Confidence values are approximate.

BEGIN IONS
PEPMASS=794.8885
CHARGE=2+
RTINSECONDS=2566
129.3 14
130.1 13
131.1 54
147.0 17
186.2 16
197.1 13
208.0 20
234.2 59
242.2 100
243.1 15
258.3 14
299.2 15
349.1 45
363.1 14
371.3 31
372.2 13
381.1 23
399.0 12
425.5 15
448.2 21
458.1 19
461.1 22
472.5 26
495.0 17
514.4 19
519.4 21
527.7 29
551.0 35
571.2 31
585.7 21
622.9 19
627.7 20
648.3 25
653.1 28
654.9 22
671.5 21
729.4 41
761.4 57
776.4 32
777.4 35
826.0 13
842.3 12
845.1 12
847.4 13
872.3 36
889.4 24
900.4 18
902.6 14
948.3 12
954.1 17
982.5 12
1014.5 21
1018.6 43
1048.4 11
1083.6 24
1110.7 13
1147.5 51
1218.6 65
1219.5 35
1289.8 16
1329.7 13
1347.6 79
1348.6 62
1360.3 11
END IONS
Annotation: 147.0 y1 +K, 234.2 y2 +S, 349.1 y3 +N[Deamidated], 448.2 y4 +V, 519.4 y5 +A, 648.3 y6 +E, 761.4 y7 +I, 381.1 y7²⁺, 889.4 y8 +Q, 1018.6 y9 +E, 1147.5 y10 +E, 1218.6 y11 +A, 1347.6 y12 +E, 242.2 b2 +LQ, 371.3 b3 +E, 571.2 b5 +AE, 1219.5 y11 M+1, 1348.6 y12 M+1
Proposed peptide: LQEAEEQIEAVN[Deamidated]SK
Confidence: 99%
PTMs: deamidation on N12
Precursor error: -0.2 ppm
Intensity explained: 47%
Backbone bonds with an ion: 12 of 13
Order taken from the database: L1-Q2

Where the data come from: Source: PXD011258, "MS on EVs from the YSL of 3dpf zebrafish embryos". The sample was prepared from Danio rerio. The study characterises extracellular vesicles (exosomes) in zebrafish using CD63-pHluorin as a marker. EVs from cultured zebrafish fibroblasts were profiled first. Then EVs from dissociated 3 dpf embryos expressing CD63-pHluorin in the yolk syncytial layer were enriched by GFP-trap and compared with a background pull-down from non-expressing control embryos. Sample conditions: material: extracellular vesicles. For digestion, trypsin was used. MS2 spectra: HCD, acquired on LTQ Orbitrap. The fragment scans are low resolution (about ±0.5 m/z).